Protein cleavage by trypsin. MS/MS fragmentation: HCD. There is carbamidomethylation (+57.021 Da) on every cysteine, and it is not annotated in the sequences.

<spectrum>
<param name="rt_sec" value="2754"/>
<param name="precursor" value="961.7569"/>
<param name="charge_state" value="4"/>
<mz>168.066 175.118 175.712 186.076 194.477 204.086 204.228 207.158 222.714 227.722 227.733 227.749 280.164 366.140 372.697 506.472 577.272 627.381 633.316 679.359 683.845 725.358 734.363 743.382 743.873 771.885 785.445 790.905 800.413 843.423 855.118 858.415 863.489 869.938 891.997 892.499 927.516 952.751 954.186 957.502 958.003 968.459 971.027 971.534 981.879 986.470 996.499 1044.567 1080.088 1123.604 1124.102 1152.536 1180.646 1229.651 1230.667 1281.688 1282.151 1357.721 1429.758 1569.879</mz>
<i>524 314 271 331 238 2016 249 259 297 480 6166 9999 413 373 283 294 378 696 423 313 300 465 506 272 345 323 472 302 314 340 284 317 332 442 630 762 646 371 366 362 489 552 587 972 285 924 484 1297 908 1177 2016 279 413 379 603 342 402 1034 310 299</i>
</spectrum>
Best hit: TLHSQGFSQPSLTTLSAFSAGGVLVGALCNSKPELLR
ID confidence: good
Not ruled out: -
Molecular formula: C169H275N47O53S
Calculated mass: 3842.9989 Da
Bond coverage: 16 of 36
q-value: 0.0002
Observed mass: 3842.998 Da
Residues the ladder does not order: T1-S8, P10-T13, G22-V23, L24-V25, G26-A27, L28-K32, P33-L36
Peak annotations:
y22++ isotope 1124.102
y20++ 1044.567
y22++ 1123.604
y12 1357.721
y19++ isotope 971.534
b9 986.470
y21++ 1080.088
y17++ isotope 892.499
y5 627.381
y18++ 927.516
y17++ 891.997
y24++ 1230.667
y19++ 971.027
b9-H2O 968.459
b14-H2O++ 734.363
y14++ 785.445
b17-H2O++ 869.938
b12-H2O++ 633.316
y10 1229.651
b11-NH3++ 577.272
prec-NH3++++ 957.502
b16++ 843.423
y16++ 863.489
b8 858.415
y1 175.118
y12++ 679.359
y28++ 1429.758
b15-H2O++ 790.905
b13-H2O++ 683.845
y14 1569.879
b11-H2O 1152.536
b14++ 743.382